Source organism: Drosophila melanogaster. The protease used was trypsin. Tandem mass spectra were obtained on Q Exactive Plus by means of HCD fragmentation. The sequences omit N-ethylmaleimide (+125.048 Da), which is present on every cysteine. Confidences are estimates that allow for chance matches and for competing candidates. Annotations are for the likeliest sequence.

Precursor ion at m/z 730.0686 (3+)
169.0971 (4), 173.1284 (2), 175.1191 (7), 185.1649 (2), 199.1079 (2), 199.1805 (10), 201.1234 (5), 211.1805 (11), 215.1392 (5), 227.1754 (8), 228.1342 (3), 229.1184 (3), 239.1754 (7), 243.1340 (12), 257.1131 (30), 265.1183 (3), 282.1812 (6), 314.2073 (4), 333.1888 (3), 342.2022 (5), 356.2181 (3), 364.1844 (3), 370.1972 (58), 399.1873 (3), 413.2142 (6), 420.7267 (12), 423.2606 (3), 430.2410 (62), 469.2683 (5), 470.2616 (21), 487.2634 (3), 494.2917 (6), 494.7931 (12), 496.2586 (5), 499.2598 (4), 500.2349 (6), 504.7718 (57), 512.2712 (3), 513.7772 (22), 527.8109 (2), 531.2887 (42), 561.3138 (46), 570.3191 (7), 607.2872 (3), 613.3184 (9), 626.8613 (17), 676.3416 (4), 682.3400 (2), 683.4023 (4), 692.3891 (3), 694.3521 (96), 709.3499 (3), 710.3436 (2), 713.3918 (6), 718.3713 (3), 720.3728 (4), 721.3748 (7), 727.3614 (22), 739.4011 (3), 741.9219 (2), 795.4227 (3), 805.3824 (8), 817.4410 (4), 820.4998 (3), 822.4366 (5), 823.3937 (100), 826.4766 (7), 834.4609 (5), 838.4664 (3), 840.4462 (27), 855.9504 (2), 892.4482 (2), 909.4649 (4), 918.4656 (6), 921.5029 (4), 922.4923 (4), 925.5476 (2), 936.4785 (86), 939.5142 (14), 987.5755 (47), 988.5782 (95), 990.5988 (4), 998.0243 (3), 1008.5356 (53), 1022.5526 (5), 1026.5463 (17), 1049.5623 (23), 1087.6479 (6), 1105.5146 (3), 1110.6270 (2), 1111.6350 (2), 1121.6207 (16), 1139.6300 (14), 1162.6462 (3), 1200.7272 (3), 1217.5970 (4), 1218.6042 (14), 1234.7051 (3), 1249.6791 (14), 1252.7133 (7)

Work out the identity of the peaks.
- internal SL-CO, 173.1284
- y1, 175.1191
- b2, 199.1079
- internal LL-CO, 199.1805
- internal SL, 201.1234
- internal LE-CO, 215.1392
- internal LL, 227.1754
- internal IN, 228.1342
- internal LE, 243.1340
- internal YT, 265.1183
- internal SLL, 314.2073
- y3, 333.1888
- internal LLE, 356.2181
- internal PTEA, 399.1873
- y4-NH3, 413.2142
- y4, 430.2410
- b5, 500.2349
- internal PTEAI, 512.2712
- y5, 531.2887
- b6, 613.3184
- y6-H2O, 676.3416
- y6, 694.3521
- b7-H2O, 709.3499
- b7, 727.3614
- y7-H2O, 805.3824
- b8-H2O, 822.4366
- y7, 823.3937
- b8, 840.4462
- y8-H2O, 918.4656
- b9-H2O, 921.5029
- b9-NH3, 922.4923
- y8, 936.4785
- b9, 939.5142
- b10-H2O, 1008.5356
- b10, 1026.5463
- y9, 1049.5623
- a11, 1111.6350
- b11-H2O, 1121.6207
- b11, 1139.6300
- y10, 1162.6462
- b12-H2O, 1234.7051
- y11, 1249.6791
- b12, 1252.7133

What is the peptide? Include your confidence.
TPTEAINLVSLLLEYTPSAR [0.98]